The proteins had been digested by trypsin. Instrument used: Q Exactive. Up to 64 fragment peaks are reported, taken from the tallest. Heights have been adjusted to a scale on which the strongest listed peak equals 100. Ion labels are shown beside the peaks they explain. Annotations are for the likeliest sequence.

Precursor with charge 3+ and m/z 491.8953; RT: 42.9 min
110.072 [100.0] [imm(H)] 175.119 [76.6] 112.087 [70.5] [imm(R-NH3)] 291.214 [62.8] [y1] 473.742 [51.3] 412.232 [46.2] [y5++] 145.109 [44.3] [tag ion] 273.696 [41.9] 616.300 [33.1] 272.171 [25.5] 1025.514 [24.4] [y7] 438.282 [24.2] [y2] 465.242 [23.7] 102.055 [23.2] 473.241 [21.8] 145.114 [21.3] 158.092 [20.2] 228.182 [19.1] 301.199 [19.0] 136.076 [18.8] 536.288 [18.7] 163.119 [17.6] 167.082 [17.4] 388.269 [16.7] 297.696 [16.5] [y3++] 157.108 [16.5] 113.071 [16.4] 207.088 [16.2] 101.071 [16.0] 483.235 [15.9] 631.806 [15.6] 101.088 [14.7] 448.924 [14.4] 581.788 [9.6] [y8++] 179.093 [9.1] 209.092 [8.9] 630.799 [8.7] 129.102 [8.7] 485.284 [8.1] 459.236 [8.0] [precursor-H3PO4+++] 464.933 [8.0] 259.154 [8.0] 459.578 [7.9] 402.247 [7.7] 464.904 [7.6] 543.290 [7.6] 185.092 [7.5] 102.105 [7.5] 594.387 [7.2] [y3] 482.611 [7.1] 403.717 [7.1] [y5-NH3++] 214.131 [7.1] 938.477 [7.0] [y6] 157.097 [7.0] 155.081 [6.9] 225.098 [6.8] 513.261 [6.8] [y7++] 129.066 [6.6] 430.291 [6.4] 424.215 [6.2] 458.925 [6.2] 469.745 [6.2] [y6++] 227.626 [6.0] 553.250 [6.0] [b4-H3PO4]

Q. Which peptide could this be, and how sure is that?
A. {"[iTRAQ4plex]-S[Phospho]HSDNDRFK[iTRAQ4plex]": "99%"}